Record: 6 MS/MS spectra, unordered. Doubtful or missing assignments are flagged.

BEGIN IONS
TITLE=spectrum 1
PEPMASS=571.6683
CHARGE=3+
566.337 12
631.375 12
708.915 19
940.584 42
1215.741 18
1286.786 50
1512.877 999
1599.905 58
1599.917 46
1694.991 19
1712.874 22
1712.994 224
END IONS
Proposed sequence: ISPEAFKPLVK[hydroxyisobutyryl]LER (40%) or none of these (60%)
Peak assignments: 631.375: y4, 940.584: y7, 1215.741: y9, 1286.786: y10, 1512.877: y12, 1599.905: y13, 1712.994: precursor

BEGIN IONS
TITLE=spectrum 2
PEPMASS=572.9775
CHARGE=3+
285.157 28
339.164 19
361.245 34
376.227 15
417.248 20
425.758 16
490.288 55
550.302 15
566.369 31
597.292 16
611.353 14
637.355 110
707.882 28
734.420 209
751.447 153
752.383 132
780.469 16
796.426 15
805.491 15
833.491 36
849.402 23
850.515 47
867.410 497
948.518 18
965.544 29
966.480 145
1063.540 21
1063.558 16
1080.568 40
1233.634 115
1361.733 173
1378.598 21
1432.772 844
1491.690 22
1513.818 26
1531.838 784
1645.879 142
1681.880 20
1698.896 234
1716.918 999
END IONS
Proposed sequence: ANVAKPGLVDDFEK[hydroxyisobutyryl]K (90%)
Formula: C77H125N19O25; Precursor mass error: +0.7 ppm; Matched intensity: 92%; From protein: ATP synthase peripheral stalk subunit d, mitochondrial (Atp5pd, Q9DCX2); Order taken from the database: P6-L8, K14-K15
Peak assignments: 361.245: y2, 490.288: y3, 637.355: y4, 752.383: y5, 867.410: y6, 966.480: y7, 1233.634: y10, 1361.733: y11, 1432.772: y12, 1531.838: y13, 1645.879: y14, 285.157: b3, 751.447: b8, 376.227: b8^2, 850.515: b9, 425.758: b9^2, 965.544: b10, 1080.568: b11, 849.402: y6-18, 707.882: y12-18^2, 1513.818: y13-18, 339.164: b4-17, 734.420: b8-17, 833.491: b9-17, 417.248: b9-17^2, 948.518: b10-17, 1063.540: b11-17, 1716.918: precursor, 597.292: internal-PGLVDD

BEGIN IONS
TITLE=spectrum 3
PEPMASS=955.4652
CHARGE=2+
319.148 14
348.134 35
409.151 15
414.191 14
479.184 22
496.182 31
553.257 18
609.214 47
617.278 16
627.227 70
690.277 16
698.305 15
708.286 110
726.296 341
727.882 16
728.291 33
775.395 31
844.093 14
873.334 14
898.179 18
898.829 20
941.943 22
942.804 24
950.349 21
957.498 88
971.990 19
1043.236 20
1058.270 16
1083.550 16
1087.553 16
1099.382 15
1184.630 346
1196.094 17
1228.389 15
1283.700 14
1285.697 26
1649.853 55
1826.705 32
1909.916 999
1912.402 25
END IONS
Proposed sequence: TC[Carbamidomethyl]FSMVPALQK[Carboxymethyl]ELDGR (35%) or none of these (65%)
Peak assignments: 775.395: y6, 1184.630: y10, 1283.700: y11, 409.151: b3, 496.182: b4, 627.227: b5, 726.296: b6, 609.214: b5-18, 708.286: b6-18, 698.305: a6, 1909.916: precursor

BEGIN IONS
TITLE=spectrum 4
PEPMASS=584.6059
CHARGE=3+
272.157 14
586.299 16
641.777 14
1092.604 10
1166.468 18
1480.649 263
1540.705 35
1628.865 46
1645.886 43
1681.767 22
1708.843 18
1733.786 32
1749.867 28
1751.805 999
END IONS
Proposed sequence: unassigned

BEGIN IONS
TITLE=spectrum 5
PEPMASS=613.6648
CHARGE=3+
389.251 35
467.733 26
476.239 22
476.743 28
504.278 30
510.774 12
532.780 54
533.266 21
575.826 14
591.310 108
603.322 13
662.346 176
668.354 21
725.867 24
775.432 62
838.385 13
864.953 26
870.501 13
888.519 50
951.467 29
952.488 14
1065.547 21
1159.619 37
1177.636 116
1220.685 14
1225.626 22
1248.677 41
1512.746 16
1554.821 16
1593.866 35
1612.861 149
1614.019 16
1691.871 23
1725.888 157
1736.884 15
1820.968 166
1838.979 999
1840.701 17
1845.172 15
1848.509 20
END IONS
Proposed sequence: INGEWHTIILASDK[hydroxyisobutyryl]R (90%)
Formula: C82H131N23O25; Precursor mass error: +2.1 ppm; Matched intensity: 75%; Order taken from the database: N2-G3, E4-T7, K14-R15
Peak assignments: 389.251: y2, 504.278: y3, 591.310: y4, 662.346: y5, 775.432: y6, 888.519: y7, 1554.821: y12, 1725.888: y14, 838.385: b7, 951.467: b8, 476.239: b8^2, 532.780: b9^2, 1177.636: b10, 1248.677: b11, 668.354: b12^2, 725.867: b13^2, 870.501: y7-18, 1159.619: b10-18, 1220.685: a11, 1838.979: precursor

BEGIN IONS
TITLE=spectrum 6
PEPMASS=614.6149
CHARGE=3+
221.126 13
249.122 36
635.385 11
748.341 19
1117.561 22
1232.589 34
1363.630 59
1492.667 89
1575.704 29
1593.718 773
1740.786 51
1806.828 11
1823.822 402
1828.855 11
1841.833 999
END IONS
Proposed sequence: TFTEMDSHEEK[hydroxyisobutyryl]VFR (85%) or none of these (15%)
Formula: C80H120N20O28S; Precursor mass error: -4.0 ppm; Matched intensity: 83%; From protein: Coatomer subunit delta (Arcn1, Q5XJY5); Order taken from the database: S7-E10, K11-R14
Peak assignments: 635.385: y4, 1117.561: y8, 1232.589: y9, 1363.630: y10, 1492.667: y11, 1593.718: y12, 1740.786: y13, 249.122: b2, 1575.704: y12-18, 221.126: a2, 1841.833: precursor

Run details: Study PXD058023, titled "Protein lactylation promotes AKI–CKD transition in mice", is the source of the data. The sample was sourced from Mus musculus. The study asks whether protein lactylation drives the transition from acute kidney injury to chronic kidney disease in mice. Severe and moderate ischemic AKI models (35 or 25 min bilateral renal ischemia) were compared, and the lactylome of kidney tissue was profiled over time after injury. The sample was digested using trypsin. The experiment used timsTOF Pro as its mass spectrometer. Fragments with a clear isotope pattern were recalculated as singly charged ions.